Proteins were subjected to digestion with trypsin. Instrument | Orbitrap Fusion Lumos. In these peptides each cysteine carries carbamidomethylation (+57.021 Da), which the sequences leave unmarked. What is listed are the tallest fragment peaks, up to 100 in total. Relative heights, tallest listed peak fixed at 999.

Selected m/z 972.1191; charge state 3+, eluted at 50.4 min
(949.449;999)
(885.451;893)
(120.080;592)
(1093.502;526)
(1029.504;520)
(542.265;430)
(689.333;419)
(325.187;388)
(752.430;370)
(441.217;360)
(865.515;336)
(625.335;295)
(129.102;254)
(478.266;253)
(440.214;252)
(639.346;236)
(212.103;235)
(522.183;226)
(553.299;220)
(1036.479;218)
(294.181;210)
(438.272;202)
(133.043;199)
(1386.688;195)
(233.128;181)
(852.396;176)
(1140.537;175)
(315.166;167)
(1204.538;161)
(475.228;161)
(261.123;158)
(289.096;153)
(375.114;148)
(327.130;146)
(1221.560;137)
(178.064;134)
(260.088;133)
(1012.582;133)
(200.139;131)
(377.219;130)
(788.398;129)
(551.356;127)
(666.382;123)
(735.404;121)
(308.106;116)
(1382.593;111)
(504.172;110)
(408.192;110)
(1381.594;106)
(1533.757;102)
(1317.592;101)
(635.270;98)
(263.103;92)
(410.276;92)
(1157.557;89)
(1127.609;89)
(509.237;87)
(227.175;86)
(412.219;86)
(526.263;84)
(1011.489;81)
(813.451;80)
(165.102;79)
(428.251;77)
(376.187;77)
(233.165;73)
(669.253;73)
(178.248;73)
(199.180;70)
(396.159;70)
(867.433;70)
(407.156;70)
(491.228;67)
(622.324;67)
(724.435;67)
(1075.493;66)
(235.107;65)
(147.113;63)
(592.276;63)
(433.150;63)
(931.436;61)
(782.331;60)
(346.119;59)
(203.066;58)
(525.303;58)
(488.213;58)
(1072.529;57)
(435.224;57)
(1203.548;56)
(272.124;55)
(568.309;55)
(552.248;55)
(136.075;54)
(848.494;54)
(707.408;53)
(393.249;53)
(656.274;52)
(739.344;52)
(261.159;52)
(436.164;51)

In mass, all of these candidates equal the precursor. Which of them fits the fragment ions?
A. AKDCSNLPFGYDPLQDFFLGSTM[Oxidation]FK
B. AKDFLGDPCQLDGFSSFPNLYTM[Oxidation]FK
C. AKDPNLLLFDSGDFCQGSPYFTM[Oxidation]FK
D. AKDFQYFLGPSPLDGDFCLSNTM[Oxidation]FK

C; AKDPNLLLFDSGDFCQGSPYFTM[Oxidation]FK.

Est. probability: 99%
Ion assignments: {"120.080": "immonium F", "129.102": "y1-H2O", "133.043": "immonium C(cam)", "136.075": "immonium Y", "147.113": "y1", "199.180": "internal LL-CO", "200.139": "b2", "203.066": "internal DS", "212.103": "internal PN", "227.175": "internal LL", "233.128": "internal PY-CO", "233.165": "internal LF-CO", "235.107": "internal FD-CO", "260.088": "internal DSG", "261.123": "internal PY", "261.159": "internal LF", "263.103": "internal FD", "289.096": "internal CQ", "294.181": "y2", "308.106": "internal FC", "315.166": "b3", "325.187": "internal PNL", "327.130": "internal DPN", "346.119": "internal CQG", "375.114": "internal DSGD", "376.187": "internal LFD", "377.219": "y3-CH4SO", "396.159": "internal FTM[Oxidation]", "407.156": "internal FDSG", "408.192": "internal PYF", "412.219": "b4", "433.150": "internal CQGS", "436.164": "internal FCQ", "438.272": "internal PNLL", "440.214": "internal DPNL", "441.217": "y3", "475.228": "y7^2", "478.266": "y4-CH4SO", "509.237": "b5-NH3", "526.263": "b5", "542.265": "y4", "551.356": "internal PNLLL", "622.324": "b6-NH3", "625.335": "y5-CH4SO", "639.346": "b6", "656.274": "internal PYFTM[Oxidation]", "689.333": "y5", "724.435": "a7", "735.404": "b7-NH3", "752.430": "b7", "788.398": "y6-CH4SO", "848.494": "b8-NH3", "852.396": "y6", "865.515": "b8", "885.451": "y7-CH4SO", "931.436": "y7-H2O", "949.449": "y7", "1012.582": "b9", "1029.504": "y9-CH4SO", "1036.479": "y8", "1075.493": "y9-H2O", "1093.502": "y9", "1127.609": "b10", "1157.557": "y10-CH4SO", "1203.548": "y10-H2O", "1204.538": "y10-NH3", "1221.560": "y10", "1317.592": "y11-CH4SO", "1381.594": "y11", "1382.593": "y11+i", "1386.688": "b13", "1533.757": "b14"}